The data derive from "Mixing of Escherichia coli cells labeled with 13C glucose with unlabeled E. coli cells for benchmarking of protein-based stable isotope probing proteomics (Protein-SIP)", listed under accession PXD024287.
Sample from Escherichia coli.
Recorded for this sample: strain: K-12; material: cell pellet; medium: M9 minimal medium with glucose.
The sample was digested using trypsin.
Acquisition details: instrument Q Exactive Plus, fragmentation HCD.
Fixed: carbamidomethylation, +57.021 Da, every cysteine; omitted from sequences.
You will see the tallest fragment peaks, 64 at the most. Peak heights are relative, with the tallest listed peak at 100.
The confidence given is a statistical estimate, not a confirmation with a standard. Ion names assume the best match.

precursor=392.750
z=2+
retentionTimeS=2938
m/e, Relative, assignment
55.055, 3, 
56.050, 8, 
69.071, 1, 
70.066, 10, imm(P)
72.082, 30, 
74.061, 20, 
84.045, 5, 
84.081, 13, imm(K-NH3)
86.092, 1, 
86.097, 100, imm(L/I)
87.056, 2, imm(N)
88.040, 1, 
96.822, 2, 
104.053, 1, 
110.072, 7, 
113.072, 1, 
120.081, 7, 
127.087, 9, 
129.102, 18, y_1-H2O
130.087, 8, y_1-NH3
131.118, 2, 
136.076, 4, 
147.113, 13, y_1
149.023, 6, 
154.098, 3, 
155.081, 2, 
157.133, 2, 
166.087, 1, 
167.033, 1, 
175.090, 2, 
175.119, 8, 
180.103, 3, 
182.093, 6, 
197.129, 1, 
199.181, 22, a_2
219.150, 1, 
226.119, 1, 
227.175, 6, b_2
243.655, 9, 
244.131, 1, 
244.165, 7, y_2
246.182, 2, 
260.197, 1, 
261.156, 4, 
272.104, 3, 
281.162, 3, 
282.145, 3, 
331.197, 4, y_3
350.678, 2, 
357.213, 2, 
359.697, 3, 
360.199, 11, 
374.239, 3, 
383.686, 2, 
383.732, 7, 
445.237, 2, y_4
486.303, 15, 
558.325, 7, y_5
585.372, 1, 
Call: ILINSPK
Confidence in the match: 0.98
Theoretical neutral mass: 783.4854 Da
Explained intensity: 50%
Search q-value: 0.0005
Species: Escherichia coli
Stretches of unproven order: none